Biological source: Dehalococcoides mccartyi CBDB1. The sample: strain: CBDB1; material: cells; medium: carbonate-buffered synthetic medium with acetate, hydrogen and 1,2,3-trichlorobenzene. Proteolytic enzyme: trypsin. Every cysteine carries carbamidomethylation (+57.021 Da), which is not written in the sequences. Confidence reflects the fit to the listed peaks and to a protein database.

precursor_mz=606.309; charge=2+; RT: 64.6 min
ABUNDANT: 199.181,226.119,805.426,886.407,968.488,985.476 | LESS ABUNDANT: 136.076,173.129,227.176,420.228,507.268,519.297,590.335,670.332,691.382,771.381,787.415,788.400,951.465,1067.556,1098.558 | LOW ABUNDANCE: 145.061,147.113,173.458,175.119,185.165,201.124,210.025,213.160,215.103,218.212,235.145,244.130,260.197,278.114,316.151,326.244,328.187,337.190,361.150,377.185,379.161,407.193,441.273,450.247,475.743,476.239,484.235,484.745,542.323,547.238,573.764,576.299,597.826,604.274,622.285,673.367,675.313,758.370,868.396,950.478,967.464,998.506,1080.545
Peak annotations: 968.49 (y8), 805.43 (y7), 226.12 (b2-H2O), 691.38 (y6), 420.23 (y3), 590.34 (y5), 136.08 (imm. Y), 951.47 (y8-NH3), 519.30 (y4), 1067.56 (y9), 788.40 (y7-NH3), 787.42 (y7-H2O), 475.74 (y8-H2O^2+), 278.11 (YN internal), 950.48 (y8-H2O), 407.19 (b3), 622.29 (b5), 244.13 (b2), 476.24 (y8-NH3^2+), 260.20 (y2), 147.11 (y1), 675.31 (b6-H2O), 379.16 (YNT internal), 145.06 (b1), 604.27 (b5-H2O), 673.37 (y6-H2O), 377.19 (VYN internal), 484.75 (y8^2+), 337.19 (y6-H2O^2+), 361.15 (YNT-H2O internal)
Putative peptide: [+43.0058]-TVYNTAVCLK (probable)
Matched intensity: 48%; Bond coverage: 9 of 9; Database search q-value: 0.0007; Observed mass: 1210.603 Da